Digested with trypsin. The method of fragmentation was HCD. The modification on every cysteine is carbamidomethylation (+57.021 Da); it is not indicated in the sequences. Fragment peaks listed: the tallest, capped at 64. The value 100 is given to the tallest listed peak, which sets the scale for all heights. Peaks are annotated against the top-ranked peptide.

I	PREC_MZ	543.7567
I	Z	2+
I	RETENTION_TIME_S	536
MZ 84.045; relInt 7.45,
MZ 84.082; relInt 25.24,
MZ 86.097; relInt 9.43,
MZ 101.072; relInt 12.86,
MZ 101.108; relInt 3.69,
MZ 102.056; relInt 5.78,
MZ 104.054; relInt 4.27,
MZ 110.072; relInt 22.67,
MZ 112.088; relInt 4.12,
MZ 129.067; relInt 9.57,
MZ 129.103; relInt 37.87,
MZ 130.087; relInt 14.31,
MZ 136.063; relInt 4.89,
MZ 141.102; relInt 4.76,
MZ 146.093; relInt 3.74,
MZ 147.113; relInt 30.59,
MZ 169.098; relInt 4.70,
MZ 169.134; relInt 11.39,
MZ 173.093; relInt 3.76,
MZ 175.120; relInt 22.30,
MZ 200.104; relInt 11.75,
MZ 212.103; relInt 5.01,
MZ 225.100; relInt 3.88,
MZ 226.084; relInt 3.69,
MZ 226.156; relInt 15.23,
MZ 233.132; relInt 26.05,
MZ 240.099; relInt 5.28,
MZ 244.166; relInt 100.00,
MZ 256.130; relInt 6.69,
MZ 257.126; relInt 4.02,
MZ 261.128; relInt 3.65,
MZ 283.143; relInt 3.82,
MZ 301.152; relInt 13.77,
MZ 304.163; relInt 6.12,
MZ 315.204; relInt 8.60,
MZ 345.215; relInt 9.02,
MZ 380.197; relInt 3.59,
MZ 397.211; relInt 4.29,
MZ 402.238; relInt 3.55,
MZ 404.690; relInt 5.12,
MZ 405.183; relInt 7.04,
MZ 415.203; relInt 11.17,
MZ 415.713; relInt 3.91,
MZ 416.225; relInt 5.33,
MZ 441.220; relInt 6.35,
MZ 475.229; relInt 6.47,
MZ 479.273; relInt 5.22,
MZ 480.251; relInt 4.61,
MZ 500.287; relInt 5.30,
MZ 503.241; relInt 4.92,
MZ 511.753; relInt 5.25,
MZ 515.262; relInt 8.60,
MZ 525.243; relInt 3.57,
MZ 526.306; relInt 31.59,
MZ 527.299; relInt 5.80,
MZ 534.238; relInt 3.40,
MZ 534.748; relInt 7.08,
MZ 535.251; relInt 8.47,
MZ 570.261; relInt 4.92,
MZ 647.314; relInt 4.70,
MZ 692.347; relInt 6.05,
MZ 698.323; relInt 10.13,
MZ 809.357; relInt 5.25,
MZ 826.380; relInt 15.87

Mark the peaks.
ion	m/z
y1 +R	175.120
y2 +E	304.163
y3 +H	441.220
y4 +E	570.261
y5 +Q	698.323
y6 +Q	826.380
b2 +M[+15.9949]I	261.128
y6-NH3	809.357
y6-H2O 2+	404.690
y6-NH3 2+	405.183
a2	233.132
prec-CH4SO 2+	511.753
prec-H2O 2+	534.748
immonium E-H2O	84.045
immonium L/I	86.097
immonium Q	101.072
immonium E	102.056
immonium M	104.054
immonium H	110.072
immonium R-NH3	112.088
prec-H2O 2+ isotope	535.251

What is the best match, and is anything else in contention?
M[+15.9949]IQQEHER [probable, 90%]

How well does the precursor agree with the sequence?
m/z (calc) = 543.7535; error = +5.9 ppm.

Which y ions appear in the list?
y1, y2, y3, y4, y5 and y6.